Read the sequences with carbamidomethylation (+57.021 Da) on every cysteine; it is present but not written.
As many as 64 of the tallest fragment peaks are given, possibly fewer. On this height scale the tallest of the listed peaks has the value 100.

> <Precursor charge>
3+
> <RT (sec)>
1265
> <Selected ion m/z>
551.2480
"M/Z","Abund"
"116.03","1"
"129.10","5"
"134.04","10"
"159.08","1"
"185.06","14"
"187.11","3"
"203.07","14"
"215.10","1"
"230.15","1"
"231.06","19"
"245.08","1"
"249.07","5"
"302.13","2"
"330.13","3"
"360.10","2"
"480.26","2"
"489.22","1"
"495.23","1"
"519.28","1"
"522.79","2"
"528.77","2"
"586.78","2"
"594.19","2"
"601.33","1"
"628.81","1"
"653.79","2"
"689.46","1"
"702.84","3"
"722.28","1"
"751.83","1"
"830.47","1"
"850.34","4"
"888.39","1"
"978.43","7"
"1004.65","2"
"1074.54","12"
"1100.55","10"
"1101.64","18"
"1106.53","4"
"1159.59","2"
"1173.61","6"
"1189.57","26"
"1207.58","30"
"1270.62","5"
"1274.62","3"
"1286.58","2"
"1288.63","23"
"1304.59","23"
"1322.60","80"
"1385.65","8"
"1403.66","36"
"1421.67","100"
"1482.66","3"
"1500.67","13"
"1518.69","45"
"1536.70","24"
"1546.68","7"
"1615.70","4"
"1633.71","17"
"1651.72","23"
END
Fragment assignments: 116.03 is y1-H2O; 134.04 is y1; 187.11 is int(DV-CO); 203.07 is a2; 215.10 is int(DV); 230.15 is int(TK); 231.06 is b2; 245.08 is int(DE); 249.07 is y2; 302.13 is a3; 330.13 is b3; 360.10 is y3-H2O; 594.19 is y5; 628.81 is b11-H2O²⁺; 722.28 is y6; 850.34 is y7; 978.43 is y8; 1106.53 is y9; 1159.59 is b10; 1189.57 is y10-H2O; 1207.58 is y10; 1274.62 is b11; 1304.59 is y11-H2O; 1322.60 is y11; 1385.65 is b12-H2O; 1403.66 is b12; 1421.67 is y12; 1500.67 is b13-H2O; 1518.69 is b13; 1536.70 is y13; 1651.72 is p
ID: DDVDTKKQKTDEDD [99%]
Monoisotopic mass: 1650.7221 Da
Error: +0.1 ppm
Intensity explained: 77%
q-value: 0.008
Protein match: Prothymosin alpha (PTMA, P06454)

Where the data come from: The sample was obtained from Homo sapiens. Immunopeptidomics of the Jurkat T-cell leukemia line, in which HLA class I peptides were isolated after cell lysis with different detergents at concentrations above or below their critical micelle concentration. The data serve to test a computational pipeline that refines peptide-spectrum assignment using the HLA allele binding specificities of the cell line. Conditions of this sample: strain: Jurkat; material: cells; health: T-cell acute lymphoblastic leukemia; treatment: lysis with sodium deoxycholate; dose: 0.25% (w/v); extract: HLA class I immunoprecipitation (W6/32); fraction: pooled even fractions. The workflow contained no protease digestion step. The instrument was Orbitrap Fusion Lumos.